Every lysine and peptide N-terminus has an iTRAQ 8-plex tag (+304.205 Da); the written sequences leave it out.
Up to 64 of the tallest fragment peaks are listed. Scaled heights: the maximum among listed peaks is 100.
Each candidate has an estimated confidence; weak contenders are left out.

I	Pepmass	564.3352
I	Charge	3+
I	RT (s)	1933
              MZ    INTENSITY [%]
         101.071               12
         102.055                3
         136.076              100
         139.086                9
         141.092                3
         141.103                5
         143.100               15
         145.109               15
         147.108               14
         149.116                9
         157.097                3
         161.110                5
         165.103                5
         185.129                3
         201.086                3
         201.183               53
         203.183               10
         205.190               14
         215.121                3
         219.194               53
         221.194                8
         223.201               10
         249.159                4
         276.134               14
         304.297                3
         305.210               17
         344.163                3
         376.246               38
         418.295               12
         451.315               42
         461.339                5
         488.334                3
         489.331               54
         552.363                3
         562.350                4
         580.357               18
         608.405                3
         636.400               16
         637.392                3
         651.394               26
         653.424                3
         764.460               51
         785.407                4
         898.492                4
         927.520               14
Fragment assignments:
- y1+ +K, 451.315
- y2+ +E, 580.357
- y3+ +A, 651.394
- b1+ +A, 376.246
- b2+ +I, 489.331
- b3+ +F, 636.400
- b4+ +Q, 764.460
- b5+ +Y, 927.520
- y2-H2O+, 562.350
- a2+, 461.339
- a3+, 608.405
- int IA, 185.129
- int AE, 201.086
- int FQ, 276.134
- Q immonium, 101.071
- E immonium, 102.055
- Y immonium, 136.076
- intact tag, 305.210
Proposed peptides:
1. AIFQYIAEK (confidence 99%)
Modified residues: only the fixed ones | Formula: C66[13C]14H127N17[15N]2O20 | Precursor error: -4.6 ppm | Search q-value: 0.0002 | Organism: Acanthochromis polyacanthus | Neutral mass: 1689.984 Da

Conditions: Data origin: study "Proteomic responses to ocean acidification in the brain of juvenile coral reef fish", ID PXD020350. The sample is from Acanthochromis polyacanthus. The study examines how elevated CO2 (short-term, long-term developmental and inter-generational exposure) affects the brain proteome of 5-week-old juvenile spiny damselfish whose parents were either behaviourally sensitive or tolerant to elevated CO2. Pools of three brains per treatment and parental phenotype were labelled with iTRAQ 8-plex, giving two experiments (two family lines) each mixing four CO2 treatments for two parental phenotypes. Sample conditions: material: whole brain; time: juvenile, 5 weeks old; extract: protein, tryptic peptides, SCX fractionated; mixed channels: control and elevated CO2 (short-term, long-term, inter-generational) for sensitive and tolerant parental phenotypes. Proteins were subjected to digestion with trypsin. The instrument was Q Exactive HF.